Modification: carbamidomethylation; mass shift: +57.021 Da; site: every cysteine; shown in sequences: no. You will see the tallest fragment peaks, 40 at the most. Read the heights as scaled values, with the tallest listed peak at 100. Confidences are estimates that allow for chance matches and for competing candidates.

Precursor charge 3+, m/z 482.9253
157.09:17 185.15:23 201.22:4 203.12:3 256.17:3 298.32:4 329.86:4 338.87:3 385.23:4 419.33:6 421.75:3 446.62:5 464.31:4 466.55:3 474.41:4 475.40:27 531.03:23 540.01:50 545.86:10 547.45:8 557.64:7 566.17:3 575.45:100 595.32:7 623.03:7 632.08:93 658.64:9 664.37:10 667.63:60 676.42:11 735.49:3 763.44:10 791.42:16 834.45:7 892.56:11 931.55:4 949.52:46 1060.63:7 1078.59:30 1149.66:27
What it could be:
  IALAEGTDEKMIR	99%
Elemental formula: C61H107N17O21S; Mass error: -0.5 ppm
Peak labels:
y1-H2O or a2 157.09
b2 185.15
b3 298.32
y5(2+) 338.87
y3 419.33
y11(3+) 421.75
y8(2+) 475.40
y9-H2O(2+) 531.03
y9(2+) 540.01
y4 547.45
y10(2+) 575.45
y11-H2O(2+) 623.03
y11(2+) 632.08
y12-H2O(2+) 658.64
y12(2+) 667.63
y5 676.42
y6 791.42
y7 892.56
y8-H2O 931.55
y8 949.52
y9-H2O 1060.63
y9 1078.59
y10 1149.66

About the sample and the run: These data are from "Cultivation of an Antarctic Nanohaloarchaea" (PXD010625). Sample conditions: run type: fraction series; organism: Candidatus Nanohaloarchaeum antarcticus with Halorubrum lacusprofundi (enrichment co-culture); material: cells (whole cell protein extract); extract: SDS-PAGE gel slice, in-gel trypsin digest; fraction: gel slice above 315 kDa. The proteins underwent trypsin digestion. The mass spectrometer was Orbitrap Fusion Lumos. Fragment m/z values are accurate only to about 0.5.